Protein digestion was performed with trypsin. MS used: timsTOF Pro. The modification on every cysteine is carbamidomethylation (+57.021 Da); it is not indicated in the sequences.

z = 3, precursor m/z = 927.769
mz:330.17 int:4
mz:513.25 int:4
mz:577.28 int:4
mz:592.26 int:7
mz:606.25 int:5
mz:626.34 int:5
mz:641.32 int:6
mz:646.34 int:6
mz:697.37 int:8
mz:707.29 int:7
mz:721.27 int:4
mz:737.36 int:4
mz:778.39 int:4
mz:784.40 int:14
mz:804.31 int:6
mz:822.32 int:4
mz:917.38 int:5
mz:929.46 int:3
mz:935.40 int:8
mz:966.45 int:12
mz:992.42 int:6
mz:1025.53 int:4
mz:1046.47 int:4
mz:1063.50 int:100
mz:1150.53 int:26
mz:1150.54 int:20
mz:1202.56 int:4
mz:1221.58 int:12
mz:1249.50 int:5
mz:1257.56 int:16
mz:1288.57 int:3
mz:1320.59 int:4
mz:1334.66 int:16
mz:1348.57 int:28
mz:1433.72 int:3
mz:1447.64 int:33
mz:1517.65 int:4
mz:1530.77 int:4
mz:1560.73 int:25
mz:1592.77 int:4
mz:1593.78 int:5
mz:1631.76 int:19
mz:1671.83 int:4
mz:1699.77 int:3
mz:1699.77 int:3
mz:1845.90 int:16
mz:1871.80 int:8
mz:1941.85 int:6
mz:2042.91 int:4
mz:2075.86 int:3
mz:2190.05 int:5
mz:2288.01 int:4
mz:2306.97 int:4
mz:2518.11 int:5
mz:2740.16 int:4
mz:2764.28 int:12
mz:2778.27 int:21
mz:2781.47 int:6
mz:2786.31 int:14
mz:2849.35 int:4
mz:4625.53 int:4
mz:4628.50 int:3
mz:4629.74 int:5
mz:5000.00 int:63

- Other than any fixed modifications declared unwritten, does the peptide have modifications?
  None.

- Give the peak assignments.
    778.39 y7
  966.45 y9
  1063.50 y10
  1150.53 y11
  1221.58 y12
  1334.66 y13
  1433.72 y14
  2190.05 y21
  330.17 b3
  592.26 b5
  707.29 b6
  822.32 b7
  935.40 b8
  992.42 b9
  1249.50 b11
  1348.57 b12
  1447.64 b13
  1560.73 b14
  1631.76 b15
  1046.47 y10-NH3
  804.31 b7-H2O
  917.38 b8-H2O
  1320.59 a12

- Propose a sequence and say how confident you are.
  TIDDFDDIGPCVVLASPGMMQSGLSR (0.99)

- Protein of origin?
  Cleavage and polyadenylation specificity factor subunit 3 (EDS130_LOCUS29147, A0A815BRG3, Adineta ricciae), residues 773 to 798; it is shared, with other genes numbering 1.

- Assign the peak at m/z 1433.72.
  The peak at m/z 1433.72 is assigned to y14, which represents the last 14 residues (VLASPGMMQSGLSR), charge 1+.

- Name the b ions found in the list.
  b3, b5, b6, b7, b8, b9, b11, b12, b13, b14 and b15.

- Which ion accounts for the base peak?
  What appears at m/z 1063.50 is y10, namely the last 10 residues (PGMMQSGLSR), charge 1+.